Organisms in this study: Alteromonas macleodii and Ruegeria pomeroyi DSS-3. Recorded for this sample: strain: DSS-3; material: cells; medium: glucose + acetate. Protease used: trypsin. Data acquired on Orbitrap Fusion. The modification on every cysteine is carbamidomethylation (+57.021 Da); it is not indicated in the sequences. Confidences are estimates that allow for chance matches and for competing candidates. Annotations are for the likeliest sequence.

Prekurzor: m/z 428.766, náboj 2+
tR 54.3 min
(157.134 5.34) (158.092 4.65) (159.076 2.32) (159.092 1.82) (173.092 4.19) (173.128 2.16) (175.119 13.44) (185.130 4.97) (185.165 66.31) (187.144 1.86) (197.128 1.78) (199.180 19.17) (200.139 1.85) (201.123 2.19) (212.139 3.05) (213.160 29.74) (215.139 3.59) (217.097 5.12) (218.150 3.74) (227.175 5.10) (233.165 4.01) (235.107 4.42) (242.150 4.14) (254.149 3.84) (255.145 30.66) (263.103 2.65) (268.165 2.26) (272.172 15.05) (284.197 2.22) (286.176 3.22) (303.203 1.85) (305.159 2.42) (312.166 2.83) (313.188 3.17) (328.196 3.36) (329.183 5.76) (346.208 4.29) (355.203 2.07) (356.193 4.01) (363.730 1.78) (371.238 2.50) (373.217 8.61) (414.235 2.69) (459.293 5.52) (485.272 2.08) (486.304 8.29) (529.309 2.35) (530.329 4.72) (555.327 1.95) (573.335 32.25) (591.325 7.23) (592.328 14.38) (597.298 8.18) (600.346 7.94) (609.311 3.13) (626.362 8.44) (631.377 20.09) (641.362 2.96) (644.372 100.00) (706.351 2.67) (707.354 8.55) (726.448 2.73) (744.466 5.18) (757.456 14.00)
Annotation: internal-LA-CO (157.134), y1-NH3+ (158.092), internal-AS (159.076), internal-SL-CO (173.128), y1+ (175.119), internal-LA (185.130), a2+ (185.165), internal-LT-CO (187.144), internal-LT-H2O (197.128), internal-SL (201.123), b2+ (213.160), internal-LT (215.139), y2-NH3+ (255.145), y2+ (272.172), b3+ (284.197), y3-NH3+ (356.193), y3+ (373.217), y4+ (486.304), y5-H2O+ (555.327), y5+ (573.335), y6-H2O+ (626.362), y6+ (644.372), y7+ (757.456)
Interpretation: VLASLTPR
Assignment confidence: 0.99
Also possible: none in contention
Mods: none | Molecular formula: C38H69N11O11 | Share of listed intensity explained: 65% | Cleavages seen: 7 of 7 | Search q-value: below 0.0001 | Source protein: RNA polymerase sigma factor RpoD (rpoD, Q5LSL7) | Observed mass: 855.517 Da | Order not fixed by the main ion series: none